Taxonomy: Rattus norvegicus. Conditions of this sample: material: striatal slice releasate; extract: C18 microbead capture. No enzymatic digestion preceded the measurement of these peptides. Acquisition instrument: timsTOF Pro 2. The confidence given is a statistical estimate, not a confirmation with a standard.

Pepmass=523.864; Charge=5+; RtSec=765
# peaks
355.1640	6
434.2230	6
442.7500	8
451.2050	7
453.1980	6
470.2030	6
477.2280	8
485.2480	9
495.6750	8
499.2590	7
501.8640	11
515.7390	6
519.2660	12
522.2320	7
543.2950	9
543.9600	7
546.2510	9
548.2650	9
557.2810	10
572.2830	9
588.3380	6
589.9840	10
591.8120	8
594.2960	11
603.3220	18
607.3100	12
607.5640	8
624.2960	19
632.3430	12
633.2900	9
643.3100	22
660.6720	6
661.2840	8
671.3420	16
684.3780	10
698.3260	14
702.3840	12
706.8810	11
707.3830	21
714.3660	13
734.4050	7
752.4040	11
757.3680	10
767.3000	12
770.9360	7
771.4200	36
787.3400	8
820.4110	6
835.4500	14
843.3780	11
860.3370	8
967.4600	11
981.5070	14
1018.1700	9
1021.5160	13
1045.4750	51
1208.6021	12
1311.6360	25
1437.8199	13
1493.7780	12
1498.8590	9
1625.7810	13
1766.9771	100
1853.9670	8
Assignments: 572.2830 -> y4; 643.3100 -> y5 +A; 771.4200 -> y6 +K; 442.7500 -> y7^2 +L; 671.3420 -> y11^2; 706.8810 -> y12^2 +A; 770.9360 -> y13^2 +K; 835.4500 -> y14^2 +E; 557.2810 -> y14^3; 1766.9771 -> y15 +P; 1853.9670 -> y16 +S; 661.2840 -> b5; 698.3260 -> b6-CH4SO; 633.2900 -> a5
Leading candidate: (+42.01)-M(+15.99)EDKVTSPEKAEEAKLKARYPH
How sure: almost certain, 99%
Modifications: acetylation on the N-terminus and oxidation on M1 | Calculated monoisotopic mass: 2614.3061 Da | Bond coverage: 11 of 21 | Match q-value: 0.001 | Neutral mass: 2614.284 Da | Order taken from the database: M1-V5, E12-K15, R19-H22